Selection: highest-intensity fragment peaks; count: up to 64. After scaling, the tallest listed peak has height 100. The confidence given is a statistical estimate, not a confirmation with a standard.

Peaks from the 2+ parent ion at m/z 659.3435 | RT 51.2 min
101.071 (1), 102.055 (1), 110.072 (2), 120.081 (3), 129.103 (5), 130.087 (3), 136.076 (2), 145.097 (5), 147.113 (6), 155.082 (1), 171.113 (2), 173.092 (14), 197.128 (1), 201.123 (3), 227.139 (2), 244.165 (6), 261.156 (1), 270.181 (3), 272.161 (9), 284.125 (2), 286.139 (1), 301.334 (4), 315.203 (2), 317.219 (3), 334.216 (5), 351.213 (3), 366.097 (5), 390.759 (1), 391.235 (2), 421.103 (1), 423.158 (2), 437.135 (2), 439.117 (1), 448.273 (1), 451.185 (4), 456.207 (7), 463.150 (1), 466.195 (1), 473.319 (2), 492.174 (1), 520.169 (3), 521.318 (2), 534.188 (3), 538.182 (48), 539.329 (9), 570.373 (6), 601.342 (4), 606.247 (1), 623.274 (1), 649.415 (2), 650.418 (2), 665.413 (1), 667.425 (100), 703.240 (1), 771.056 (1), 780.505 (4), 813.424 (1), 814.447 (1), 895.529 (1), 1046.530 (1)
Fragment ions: 147.113 y(1) +K, 317.219 y(3) +GL, 473.319 y(4) +R, 570.373 y(5) +P, 667.425 y(6) +P, 334.216 y(6)(2+), 780.505 y(7) +I, 390.759 y(7)(2+), 895.529 y(8) +D, 448.273 y(8)(2+), 1046.530 y(9) +C(triox), 173.092 b(2) +TA, 272.161 b(3) +V, 423.158 b(4) +C(triox), 538.182 b(5) +D, 129.103 y(1)-H2O, 130.087 y(1)-NH3, 155.082 b(2)-H2O, 520.169 b(5)-H2O, 145.097 a(2), 244.165 a(3), 171.113 int AV, 351.213 int PPR, 366.097 int VC(triox)D, 437.135 int AVC(triox)D, 521.318 int PPRGL
Possible sequences: {"TAVC(triox)DIPPRGLK": 0.90}
PTMs: trioxidation on C4
Theoretical neutral mass: 1316.6758 Da
Precursor mass error: -2.6 ppm
Intensity explained: 76%
Backbone bonds with an ion: 9 of 11
Order not fixed by the main ion series: T1-A2, G10-L11

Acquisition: This sample is of Mus musculus origin. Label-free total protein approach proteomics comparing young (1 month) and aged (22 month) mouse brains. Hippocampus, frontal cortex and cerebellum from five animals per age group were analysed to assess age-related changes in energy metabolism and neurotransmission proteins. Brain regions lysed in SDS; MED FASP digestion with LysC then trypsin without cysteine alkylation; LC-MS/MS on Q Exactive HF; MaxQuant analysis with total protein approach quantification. Experimental condition: strain: C57BL/10J; extract: SDS lysate, MED FASP LysC and trypsin digest. Digested with trypsin. Mass spectrometer Q Exactive HF, fragmentation HCD.